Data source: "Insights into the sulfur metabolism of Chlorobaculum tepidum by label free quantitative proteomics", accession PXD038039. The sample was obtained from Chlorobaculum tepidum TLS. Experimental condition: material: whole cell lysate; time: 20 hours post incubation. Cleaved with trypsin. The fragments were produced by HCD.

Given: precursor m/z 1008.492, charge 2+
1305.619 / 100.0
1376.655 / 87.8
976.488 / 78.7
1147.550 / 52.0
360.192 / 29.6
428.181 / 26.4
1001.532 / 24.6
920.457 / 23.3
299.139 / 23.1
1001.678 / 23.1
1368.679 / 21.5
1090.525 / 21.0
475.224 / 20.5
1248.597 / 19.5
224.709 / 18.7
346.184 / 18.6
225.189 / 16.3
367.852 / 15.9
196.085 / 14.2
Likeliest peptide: ITYYVAGTGNPASFVENGR (90%)
Modifications: none
Monoisotopic mass: 2014.9749 Da
Cleavages seen: 8 of 18
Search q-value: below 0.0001
Source protein: DNA-directed DNA polymerase (CT2284, Q8KA84)
Protein positions: 713-731
Species: Chlorobaculum tepidum
Ions assigned:
1305.619 / 100.0 "y13"
1376.655 / 87.8 "y14"
976.488 / 78.7 "y9"
1147.550 / 52.0 "y11"
360.192 / 29.6 "b3-18"
428.181 / 26.4 "int TYY"
1001.532 / 24.6 "none"
920.457 / 23.3 "none"
299.139 / 23.1 "none"
1001.678 / 23.1 "none"
1368.679 / 21.5 "none"
1090.525 / 21.0 "y10"
475.224 / 20.5 "y4"
1248.597 / 19.5 "y12"
224.709 / 18.7 "none"
346.184 / 18.6 "y3"
225.189 / 16.3 "none"
367.852 / 15.9 "none"
196.085 / 14.2 "none"